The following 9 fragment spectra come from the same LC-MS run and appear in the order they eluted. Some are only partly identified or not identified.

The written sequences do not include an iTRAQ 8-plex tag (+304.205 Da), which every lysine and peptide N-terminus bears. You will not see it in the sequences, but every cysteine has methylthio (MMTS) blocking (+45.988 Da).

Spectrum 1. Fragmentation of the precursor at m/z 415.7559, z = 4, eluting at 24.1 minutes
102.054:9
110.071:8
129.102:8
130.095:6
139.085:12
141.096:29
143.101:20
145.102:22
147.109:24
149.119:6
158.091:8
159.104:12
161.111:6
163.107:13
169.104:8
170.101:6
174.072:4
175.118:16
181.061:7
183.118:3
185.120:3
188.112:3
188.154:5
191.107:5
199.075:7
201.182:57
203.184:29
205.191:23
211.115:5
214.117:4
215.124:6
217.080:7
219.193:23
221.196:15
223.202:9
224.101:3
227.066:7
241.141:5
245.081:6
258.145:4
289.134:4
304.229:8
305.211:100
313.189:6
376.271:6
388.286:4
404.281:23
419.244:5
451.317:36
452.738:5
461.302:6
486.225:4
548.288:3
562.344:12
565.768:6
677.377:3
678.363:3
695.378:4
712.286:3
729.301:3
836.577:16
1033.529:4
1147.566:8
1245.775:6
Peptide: no peptide assigned

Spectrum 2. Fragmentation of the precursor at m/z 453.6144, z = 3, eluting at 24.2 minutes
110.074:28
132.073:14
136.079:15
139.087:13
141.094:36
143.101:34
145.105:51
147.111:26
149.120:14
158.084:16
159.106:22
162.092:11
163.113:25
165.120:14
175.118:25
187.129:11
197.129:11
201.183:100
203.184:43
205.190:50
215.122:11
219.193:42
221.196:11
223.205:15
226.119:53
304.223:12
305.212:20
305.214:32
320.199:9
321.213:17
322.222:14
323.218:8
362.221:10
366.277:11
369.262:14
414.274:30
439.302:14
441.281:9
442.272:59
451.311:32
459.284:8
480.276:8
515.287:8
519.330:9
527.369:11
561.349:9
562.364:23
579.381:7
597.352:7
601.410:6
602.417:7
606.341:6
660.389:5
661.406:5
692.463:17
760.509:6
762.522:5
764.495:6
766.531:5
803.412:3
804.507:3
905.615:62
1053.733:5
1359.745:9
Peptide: none found

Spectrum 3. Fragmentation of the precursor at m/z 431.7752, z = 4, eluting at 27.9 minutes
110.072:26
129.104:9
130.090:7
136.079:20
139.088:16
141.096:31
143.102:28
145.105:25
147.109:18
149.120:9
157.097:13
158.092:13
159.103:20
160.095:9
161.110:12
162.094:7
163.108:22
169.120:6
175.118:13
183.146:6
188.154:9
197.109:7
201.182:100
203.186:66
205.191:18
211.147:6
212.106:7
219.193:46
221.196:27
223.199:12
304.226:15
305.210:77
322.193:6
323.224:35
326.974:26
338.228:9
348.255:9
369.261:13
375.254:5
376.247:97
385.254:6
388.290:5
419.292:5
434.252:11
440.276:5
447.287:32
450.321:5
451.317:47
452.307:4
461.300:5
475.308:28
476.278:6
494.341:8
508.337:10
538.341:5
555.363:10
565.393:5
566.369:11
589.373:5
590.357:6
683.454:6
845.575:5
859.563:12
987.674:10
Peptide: unidentified

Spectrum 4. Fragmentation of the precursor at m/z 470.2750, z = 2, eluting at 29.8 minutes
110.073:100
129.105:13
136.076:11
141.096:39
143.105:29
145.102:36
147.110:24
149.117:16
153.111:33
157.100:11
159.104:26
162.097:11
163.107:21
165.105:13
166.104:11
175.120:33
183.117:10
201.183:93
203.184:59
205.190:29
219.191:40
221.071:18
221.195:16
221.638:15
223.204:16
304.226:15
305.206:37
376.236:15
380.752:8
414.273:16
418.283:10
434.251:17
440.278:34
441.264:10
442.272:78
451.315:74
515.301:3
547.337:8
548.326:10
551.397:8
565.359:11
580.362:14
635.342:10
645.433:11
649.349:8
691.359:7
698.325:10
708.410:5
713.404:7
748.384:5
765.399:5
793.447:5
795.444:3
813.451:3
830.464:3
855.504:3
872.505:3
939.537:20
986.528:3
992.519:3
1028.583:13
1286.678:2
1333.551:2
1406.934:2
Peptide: no confident match

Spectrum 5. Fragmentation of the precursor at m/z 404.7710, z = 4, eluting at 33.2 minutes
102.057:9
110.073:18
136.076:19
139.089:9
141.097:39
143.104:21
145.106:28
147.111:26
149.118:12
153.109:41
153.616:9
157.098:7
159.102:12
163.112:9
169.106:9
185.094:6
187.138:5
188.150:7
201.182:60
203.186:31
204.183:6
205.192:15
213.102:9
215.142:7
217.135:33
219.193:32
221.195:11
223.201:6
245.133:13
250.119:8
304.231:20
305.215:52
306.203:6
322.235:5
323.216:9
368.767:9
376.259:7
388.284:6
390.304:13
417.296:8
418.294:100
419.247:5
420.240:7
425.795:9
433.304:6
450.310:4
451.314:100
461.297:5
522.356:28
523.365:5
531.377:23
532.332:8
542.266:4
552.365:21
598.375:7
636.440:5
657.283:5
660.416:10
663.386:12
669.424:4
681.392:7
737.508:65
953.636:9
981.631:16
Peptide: unassigned

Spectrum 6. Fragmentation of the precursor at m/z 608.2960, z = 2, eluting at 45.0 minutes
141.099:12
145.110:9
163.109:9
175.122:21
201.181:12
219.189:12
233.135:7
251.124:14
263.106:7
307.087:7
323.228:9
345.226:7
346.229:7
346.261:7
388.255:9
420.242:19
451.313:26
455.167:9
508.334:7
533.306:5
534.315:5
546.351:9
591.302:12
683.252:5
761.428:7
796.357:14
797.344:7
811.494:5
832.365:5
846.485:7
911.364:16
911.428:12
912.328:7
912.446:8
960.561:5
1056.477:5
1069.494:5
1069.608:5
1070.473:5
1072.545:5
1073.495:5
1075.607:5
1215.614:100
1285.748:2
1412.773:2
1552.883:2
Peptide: unidentified

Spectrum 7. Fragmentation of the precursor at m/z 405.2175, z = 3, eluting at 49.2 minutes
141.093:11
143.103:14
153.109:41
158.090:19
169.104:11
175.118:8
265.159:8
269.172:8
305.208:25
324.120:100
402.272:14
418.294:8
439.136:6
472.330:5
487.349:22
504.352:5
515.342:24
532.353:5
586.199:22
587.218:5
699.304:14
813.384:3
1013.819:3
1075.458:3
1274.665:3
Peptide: none found

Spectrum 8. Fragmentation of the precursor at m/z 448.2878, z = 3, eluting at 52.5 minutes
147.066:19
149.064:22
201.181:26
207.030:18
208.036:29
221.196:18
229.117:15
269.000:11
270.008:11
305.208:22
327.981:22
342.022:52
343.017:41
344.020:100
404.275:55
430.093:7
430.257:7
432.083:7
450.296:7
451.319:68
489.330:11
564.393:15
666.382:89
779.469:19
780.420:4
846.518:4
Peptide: unknown

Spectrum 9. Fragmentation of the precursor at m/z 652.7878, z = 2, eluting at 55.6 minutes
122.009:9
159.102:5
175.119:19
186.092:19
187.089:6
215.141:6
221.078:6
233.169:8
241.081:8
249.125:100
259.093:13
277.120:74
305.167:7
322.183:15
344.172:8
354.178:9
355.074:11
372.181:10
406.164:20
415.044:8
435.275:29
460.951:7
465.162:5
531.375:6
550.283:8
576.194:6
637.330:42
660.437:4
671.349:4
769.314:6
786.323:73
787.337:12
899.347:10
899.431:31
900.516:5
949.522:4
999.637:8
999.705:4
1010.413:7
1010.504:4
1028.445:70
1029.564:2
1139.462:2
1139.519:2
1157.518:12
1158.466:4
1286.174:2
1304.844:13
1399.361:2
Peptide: unassigned

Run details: The sample is from Homo sapiens. Conditions of this sample: strain: Calu-3; material: cells. Digestion enzyme: trypsin. Instrument | TripleTOF 5600.